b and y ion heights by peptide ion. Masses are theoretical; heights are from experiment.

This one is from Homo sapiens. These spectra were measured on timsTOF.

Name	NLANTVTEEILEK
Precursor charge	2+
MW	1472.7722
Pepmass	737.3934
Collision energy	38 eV
|M/Z|Intensity|Annotation|
|---|---|---|
|228.1343|34|b2|
|276.1554|8|y2|
|299.1714|38|b3|
|389.2395|18|y3|
|413.2143|20|b4|
|502.3235|22|y4|
|514.2620|12|b5|
|613.3304|13|b6|
|631.3661|23|y5|
|714.3781|9|b7|
|760.4087|23|y6|
|843.4207|3|b8|
|861.4564|100|y7|
|960.5248|53|y8|
|972.4633|4|b9|
|1061.5725|32|y9|
|1085.5474|3|b10|
|1175.6154|25|y10|
|1198.6313|3|b11|
|1246.6525|28|y11|
|1359.7366|1|y12|
END

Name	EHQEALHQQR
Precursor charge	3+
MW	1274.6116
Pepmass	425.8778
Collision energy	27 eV
|M/Z|Intensity|Annotation|
|---|---|---|
|267.1088|31|b2|
|284.6512|100|y4++|
|376.7117|37|y6++|
|395.1674|30|b3|
|431.2361|62|y3|
|441.2330|44|y7++|
|524.2100|40|b4|
|568.2950|47|y4|
|595.2471|52|b5|
|681.3791|15|y5|
|752.4162|25|y6|
END

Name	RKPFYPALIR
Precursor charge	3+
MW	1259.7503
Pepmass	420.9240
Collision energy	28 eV
|M/Z|Intensity|Annotation|
|---|---|---|
|285.1921|31|y5++|
|401.2871|70|y3|
|472.3242|76|y4|
|529.3245|30|b4|
|569.3770|100|y5|
|692.3879|23|b5|
|732.4403|43|y6|
|860.4777|11|b7|
END

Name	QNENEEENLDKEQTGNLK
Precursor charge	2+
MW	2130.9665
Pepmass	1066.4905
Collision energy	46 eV
|M/Z|Intensity|Annotation|
|---|---|---|
|374.2398|46|y3|
|532.3090|39|y5|
|615.2369|100|b5|
|660.3675|57|y6|
|744.2795|60|b6|
|789.4101|33|y7|
|873.3221|16|b7|
|1145.6161|38|y10|
END

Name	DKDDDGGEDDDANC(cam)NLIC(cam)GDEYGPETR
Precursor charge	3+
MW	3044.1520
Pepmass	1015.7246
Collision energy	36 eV
|M/Z|Intensity|Annotation|
|---|---|---|
|244.1292|33|b2|
|276.1666|29|y2|
|359.1561|46|b3|
|405.2092|38|y3|
|474.1649|30|b9++|
|502.2620|39|y4|
|559.2834|54|y5|
|589.1918|44|b11++|
|589.2100|51|b5|
|592.2379|100|y10++|
|646.2314|25|b6|
|648.7799|58|y11++|
|681.7318|49|b13++|
|703.2529|10|b7|
|705.3219|30|y12++|
|722.3468|48|y6|
|761.7472|26|b14++|
|762.3434|31|y13++|
|818.7686|31|b15++|
|832.2955|38|b8|
|842.3587|31|y14++|
|851.3894|18|y7|
|875.3107|60|b16++|
|899.3802|32|y15++|
|931.8527|53|b17++|
|934.8987|42|y16++|
|947.3224|23|b9|
|966.4163|57|y8|
|1011.8680|14|b18++|
|1023.4378|46|y9|
|1040.3788|24|b19++|
|1062.3494|41|b10|
|1097.8922|21|b20++|
|1107.4391|28|y19++|
|1162.4136|29|b21++|
|1171.9604|34|y20++|
|1177.3763|20|b11|
|1183.4684|43|y10|
|1200.4712|16|y21++|
|1228.9819|29|y22++|
|1243.9452|29|b22++|
|1248.4135|4|b12|
|1272.4559|21|b23++|
|1296.5525|72|y11|
|1362.4564|26|b13|
|1385.5035|21|b25++|
|1409.6366|18|y12|
|1523.6794|17|y13|
END